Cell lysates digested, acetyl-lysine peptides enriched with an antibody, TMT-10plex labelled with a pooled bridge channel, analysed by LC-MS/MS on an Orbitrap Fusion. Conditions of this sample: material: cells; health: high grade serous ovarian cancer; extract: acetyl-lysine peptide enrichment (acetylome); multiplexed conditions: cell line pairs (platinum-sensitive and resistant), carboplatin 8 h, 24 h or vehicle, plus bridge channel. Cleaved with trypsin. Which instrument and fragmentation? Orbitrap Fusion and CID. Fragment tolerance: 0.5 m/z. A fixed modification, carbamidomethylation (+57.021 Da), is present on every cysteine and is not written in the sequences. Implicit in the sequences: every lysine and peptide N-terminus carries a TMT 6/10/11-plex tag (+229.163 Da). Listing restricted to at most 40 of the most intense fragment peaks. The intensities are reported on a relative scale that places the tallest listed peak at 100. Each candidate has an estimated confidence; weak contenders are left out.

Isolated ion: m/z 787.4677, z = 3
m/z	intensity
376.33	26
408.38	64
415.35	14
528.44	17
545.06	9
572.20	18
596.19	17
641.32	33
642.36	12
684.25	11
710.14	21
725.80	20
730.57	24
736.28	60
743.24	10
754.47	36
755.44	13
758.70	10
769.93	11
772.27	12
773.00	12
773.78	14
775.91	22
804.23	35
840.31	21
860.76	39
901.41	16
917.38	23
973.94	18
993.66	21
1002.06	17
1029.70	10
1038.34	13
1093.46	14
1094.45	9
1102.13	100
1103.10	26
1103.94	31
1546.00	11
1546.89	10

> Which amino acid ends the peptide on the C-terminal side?
K (lysine).

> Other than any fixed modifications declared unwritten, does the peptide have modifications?
The answer is no.

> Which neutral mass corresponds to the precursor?
Neutral mass = 3 × (m/z − 1.00728) = 2359.381 Da.

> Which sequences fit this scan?
1. GQLLIFGATNWDLIGRK, 99%

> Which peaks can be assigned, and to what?
376.33 [y1], 408.38 [y5^2], 415.35 [b2], 528.44 [b3], 641.32 [b4], 642.36 [b4 iso1], 730.57 [y11^2], 754.47 [b5], 755.44 [b5 iso1], 773.78 [b12^2], 804.23 [y12^2], 860.76 [y13^2], 901.41 [b6], 917.38 [y14^2], 973.94 [y15^2], 1029.70 [b8], 1546.00 [b12], 1546.89 [b12 iso1]

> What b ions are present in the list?
b2, b3, b4, b5, b6, b8 and b12.

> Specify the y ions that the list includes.
y1, y5, y11, y12, y13, y14 and y15.